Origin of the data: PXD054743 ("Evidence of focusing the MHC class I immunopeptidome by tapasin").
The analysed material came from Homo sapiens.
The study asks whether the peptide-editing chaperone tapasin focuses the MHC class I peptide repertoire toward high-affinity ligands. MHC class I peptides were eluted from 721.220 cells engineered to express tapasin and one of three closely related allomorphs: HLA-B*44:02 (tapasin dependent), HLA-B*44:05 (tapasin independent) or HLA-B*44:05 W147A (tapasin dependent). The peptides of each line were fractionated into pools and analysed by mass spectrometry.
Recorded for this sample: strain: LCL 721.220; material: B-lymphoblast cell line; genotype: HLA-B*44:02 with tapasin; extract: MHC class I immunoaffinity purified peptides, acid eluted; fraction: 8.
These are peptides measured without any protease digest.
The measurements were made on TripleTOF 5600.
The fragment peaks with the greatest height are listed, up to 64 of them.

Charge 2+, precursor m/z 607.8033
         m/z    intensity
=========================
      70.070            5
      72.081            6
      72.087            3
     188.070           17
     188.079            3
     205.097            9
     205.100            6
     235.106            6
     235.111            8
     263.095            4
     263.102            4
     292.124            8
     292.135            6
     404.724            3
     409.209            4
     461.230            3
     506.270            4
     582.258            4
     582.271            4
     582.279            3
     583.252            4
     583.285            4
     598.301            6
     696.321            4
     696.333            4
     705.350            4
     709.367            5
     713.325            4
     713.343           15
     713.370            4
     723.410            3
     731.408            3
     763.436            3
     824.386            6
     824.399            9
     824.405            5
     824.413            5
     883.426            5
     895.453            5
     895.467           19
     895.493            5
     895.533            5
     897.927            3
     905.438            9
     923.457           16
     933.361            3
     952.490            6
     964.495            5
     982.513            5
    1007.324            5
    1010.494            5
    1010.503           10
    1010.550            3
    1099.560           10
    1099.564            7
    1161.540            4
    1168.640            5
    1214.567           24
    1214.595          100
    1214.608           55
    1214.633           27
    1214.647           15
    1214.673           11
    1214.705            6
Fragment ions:
  205.097 y1
  292.124 y2
  952.490 y8
  1099.564 y9
  263.102 b2
  582.271 b4
  696.321 b6
  824.405 b7
  923.457 b8
  1010.503 b9
  235.106 a2
  982.513 a9
  1214.595 precursor
  72.081 Imm-V
Call: DFYRGGKVSW
ID confidence: 0.90
Lower-ranked matches: none found
Modifications: none
Formula: C57H79N15O15
Mass error: +3.3 ppm
Matched intensity: 33%
Backbone bonds with an ion: 7 of 9
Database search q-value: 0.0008
Protein match: Sterile alpha motif domain-containing protein 9 (SAMD9, Q5K651)
Order taken from the database: Y3-R4